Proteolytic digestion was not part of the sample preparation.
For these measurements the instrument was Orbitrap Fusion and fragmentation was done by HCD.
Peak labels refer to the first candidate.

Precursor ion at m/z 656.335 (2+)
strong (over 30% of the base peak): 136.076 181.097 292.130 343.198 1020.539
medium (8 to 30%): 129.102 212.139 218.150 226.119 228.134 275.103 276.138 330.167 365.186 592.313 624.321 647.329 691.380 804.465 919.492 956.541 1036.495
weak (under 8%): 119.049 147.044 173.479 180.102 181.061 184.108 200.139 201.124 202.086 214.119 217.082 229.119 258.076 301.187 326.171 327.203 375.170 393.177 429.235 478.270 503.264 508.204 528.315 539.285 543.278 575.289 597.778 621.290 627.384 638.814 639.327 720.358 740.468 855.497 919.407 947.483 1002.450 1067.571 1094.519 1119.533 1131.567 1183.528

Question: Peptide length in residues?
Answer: Residue count: 11.

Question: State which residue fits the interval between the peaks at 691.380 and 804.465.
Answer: Taking the difference yields 113.085, in agreement with leucine or isoleucine (L/I), residue mass 113.084.

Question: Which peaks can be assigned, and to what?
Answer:
218.150,y(2) +KA
365.186,y(3) +M(ox)
478.270,y(4) +I
592.313,y(5) +N
691.380,y(6) +V
804.465,y(7) +L
919.492,y(8) +D
1020.539,y(9) +T
292.130,b(2) +YQ
393.177,b(3) +T
508.204,b(4) +D
621.290,b(5) +L
720.358,b(6) +V
947.483,b(8) +NI
1094.519,b(9) +M(ox)
200.139,y(2)-18
201.124,y(2)-17
301.187,y(3)-64
528.315,y(5)-64
575.289,y(5)-17
627.384,y(6)-64
740.468,y(7)-64
855.497,y(8)-64
956.541,y(9)-64
1131.567,y(10)-17
275.103,b(2)-17
375.170,b(3)-18
647.329,precursor-18^2+
214.119,int. VN
217.082,int. TD
228.134,int. NI
229.119,int. DL
276.138,int. M(ox)K
327.203,int. LVN
330.167,int. TDL
429.235,int. TDLV
503.264,int. NIM(ox)K
136.076,imm Y

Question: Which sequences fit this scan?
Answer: YQTDLVNIM(ox)KA
Est. probability: 99%

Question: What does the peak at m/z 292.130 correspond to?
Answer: At m/z 292.130: b(2), corresponding to the first 2 residues (YQ), charge 1+.